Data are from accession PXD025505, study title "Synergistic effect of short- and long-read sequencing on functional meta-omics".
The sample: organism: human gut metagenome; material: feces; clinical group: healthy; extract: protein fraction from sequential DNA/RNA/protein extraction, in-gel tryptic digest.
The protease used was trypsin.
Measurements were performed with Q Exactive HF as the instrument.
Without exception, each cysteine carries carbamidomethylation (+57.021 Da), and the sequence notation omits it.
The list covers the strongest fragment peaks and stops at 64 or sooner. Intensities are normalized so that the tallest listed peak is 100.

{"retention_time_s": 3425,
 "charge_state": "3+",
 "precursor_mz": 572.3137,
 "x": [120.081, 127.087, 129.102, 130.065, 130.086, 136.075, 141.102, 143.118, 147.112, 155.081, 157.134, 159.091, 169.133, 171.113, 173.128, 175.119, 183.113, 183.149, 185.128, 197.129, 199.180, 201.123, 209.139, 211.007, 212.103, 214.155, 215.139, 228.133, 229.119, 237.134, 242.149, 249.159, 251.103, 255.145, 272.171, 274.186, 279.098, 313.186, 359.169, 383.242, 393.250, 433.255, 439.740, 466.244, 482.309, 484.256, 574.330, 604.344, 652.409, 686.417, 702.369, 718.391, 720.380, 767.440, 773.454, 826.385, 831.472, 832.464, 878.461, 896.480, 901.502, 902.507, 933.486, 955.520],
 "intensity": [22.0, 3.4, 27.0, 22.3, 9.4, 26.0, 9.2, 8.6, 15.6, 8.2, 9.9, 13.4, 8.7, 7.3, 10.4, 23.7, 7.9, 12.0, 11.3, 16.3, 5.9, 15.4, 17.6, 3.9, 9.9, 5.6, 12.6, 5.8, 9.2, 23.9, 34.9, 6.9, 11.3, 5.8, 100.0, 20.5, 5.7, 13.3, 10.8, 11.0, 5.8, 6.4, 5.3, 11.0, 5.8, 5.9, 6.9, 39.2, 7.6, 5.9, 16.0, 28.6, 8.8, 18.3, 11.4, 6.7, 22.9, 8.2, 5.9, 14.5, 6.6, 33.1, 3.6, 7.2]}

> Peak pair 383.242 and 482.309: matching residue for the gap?
The spacing comes out at 99.067. That corresponds to valine (V), residue mass 99.068.

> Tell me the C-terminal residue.
Lysine [K].

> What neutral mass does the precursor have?
Neutral mass = 3 × (m/z − 1.00728) = 1713.919 Da.

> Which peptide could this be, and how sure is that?
HVPVWTVEN[Deamidated]GIVHVK (confident)

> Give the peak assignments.
y1-H2O = 129.102, y1-NH3 = 130.086, y1 = 147.112, immonium W = 159.091, a2 = 209.139, b2 = 237.134, y3 = 383.242, b4 = 433.255, y8-H2O^2 = 439.740, y4 = 482.309, PVWT internal = 484.256, y6 = 652.409, b6-H2O = 702.369, b6 = 720.380, y7 = 767.440, y8-H2O = 878.461, y8 = 896.480

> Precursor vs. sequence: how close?
The m/z calculates to 572.3140, so the error is -0.6 ppm.

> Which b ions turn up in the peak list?
b2, b4 and b6.